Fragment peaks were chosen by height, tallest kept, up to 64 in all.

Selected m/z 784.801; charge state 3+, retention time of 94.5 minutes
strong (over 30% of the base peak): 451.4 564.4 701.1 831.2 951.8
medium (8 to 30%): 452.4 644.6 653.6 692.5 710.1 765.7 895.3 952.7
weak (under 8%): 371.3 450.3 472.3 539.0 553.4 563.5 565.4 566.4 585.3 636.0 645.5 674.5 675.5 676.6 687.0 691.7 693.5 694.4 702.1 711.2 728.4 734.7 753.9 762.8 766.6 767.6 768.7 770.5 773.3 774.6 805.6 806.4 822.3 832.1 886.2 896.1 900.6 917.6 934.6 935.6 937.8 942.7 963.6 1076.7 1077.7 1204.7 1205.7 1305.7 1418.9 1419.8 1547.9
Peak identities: 451.4 y1, 452.4 y1 13C, 564.4 y2, 565.4 y2 13C, 644.6 b9-H2O^2, 653.6 b9^2, 692.5 y3, 693.5 y3 13C, 701.1 b10-H2O^2, 710.1 b10^2, 765.7 b11-H2O^2, 805.6 y4, 806.4 y4 13C, 831.2 b12^2, 886.2 b13-H2O^2, 895.3 b13^2, 934.6 y5, 942.7 b14-H2O^2, 951.8 b14^2, 963.6 b6, 1076.7 b7, 1077.7 b7 13C, 1204.7 b8, 1205.7 b8 13C, 1305.7 b9, 1418.9 b10, 1419.8 b10 13C, 1547.9 b11
Possible peptides:
1) (tmtpro)-LELSTDIQTIELQIK(tmtpro) [0.99]
Molecular formula: C93[13C]14H184N20[15N]4O33 | Theoretical neutral mass: 2351.3809 Da | Share of listed intensity explained: 81% | Bonds covered: 9 of 14 | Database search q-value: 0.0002 | From protein: Nesprin-1 (SYNE1, Q8NF91) | Protein positions: 8469-8483 | Organism: Homo sapiens | Order not fixed by the main ion series: L1-D6

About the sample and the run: Sample from Homo sapiens. Recorded for this sample: material: retina (macular punch inferior to fovea); mixed in multiplex: post-mortem interval 12 h and 18 h, 7 donors; fraction: high pH fraction 29% acetonitrile. Proteins were cut into peptides with trypsin. Mass spectrometer Orbitrap Eclipse, fragmentation CID. Fragment m/z values are accurate only to about 0.5.